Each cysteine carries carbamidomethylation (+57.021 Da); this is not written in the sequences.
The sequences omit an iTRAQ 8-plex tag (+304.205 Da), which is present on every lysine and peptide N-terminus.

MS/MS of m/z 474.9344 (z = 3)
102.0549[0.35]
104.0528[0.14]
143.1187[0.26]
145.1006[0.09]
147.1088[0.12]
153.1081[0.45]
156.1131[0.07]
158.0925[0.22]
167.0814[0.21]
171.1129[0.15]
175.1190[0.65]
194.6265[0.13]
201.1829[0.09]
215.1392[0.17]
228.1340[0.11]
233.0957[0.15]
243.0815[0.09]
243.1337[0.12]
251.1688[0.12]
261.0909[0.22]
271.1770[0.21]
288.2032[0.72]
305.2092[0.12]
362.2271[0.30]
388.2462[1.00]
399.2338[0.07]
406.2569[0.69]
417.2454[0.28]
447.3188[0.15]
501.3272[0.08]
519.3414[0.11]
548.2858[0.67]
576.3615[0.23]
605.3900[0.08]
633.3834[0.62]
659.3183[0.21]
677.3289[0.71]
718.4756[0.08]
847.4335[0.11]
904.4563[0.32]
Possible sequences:
  TLGGLEMELR: 0.99
Mods: only the fixed ones; Formula: C54[13C]7H107N16[15N]O19S; Intensity explained: 72%; Cleavages seen: 9 of 9; Precursor neutral mass: 1421.781 Da; Order not fixed by the main ion series: none
Matched peaks:
y1 175.12
y2 288.20
y3 417.25
y4 548.29
y5 677.33
y7 847.43
y8 904.46
b1 406.26
b2 519.34
b3 576.36
b4 633.38
y1-NH3 158.09
y2-NH3 271.18
y3-H2O 399.23
y5-H2O 659.32
a4 605.39
internal LG-CO 143.12
internal LG 171.11
internal LE-CO 215.14
internal LGG 228.13
internal EM-CO 233.10
internal EM-H2O 243.08
internal LE 243.13
internal EM 261.09
immonium E 102.05
immonium M 104.05

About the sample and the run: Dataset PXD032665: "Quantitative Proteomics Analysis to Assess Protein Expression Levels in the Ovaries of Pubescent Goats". Species: Capra hircus. Sample details: strain: Anhui white goat; material: ovary; itraq mix: prepubertal and pubertal ovaries. Proteins were cut into peptides with trypsin. Instrument of acquisition: Q Exactive HF.